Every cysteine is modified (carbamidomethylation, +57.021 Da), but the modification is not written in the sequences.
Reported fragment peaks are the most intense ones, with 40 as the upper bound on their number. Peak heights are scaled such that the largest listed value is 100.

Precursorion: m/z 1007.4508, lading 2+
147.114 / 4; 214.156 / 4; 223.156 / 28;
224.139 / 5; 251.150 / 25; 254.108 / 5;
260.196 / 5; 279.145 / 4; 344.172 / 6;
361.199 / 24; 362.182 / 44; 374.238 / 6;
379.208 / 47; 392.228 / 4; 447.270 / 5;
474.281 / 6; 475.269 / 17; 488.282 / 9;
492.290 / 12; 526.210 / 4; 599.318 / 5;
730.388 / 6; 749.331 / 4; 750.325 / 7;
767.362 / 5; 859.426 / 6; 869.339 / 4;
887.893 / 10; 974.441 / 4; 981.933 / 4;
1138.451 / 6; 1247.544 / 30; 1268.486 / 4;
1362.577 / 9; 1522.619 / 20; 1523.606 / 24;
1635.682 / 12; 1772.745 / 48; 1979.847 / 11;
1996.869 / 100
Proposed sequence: QIHICDGSEDENQNNIK (confidence 99%)
Modified residues: only the fixed ones
Calculated mass: 2012.8858 Da
Mass error: +0.6 ppm
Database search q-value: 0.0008
Taxon: Nematostella vectensis
Specificity: one end was not made by the enzyme
Peak annotations:
mz,ion
147.114,y(1)
214.156,a(2)
223.156,IH-CO internal
224.139,b(2)-H2O
251.150,IH internal
260.196,y(2)
361.199,b(3)-H2O
362.182,b(3)-NH3
374.238,y(3)
379.208,b(3)
474.281,b(4)-H2O
475.269,b(4)-NH3
488.282,y(4)
492.290,b(4)
526.210,HICD internal
599.318,y(5)-NH3
730.388,y(6)
749.331,b(6)-H2O
750.325,b(6)-NH3
767.362,b(6)
859.426,y(7)
869.339,b(15)-NH3^2
974.441,y(8)
1138.451,b(10)-NH3
1247.544,y(11)
1362.577,y(12)
1522.619,y(13)
1635.682,y(14)
1772.745,y(15)

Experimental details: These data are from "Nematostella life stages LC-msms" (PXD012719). organism=Nematostella vectensis. Cleaved with trypsin. MS used: Q Exactive. Peaks come from MaxQuant's processed lists, in which most multiply charged fragments are given as 1+.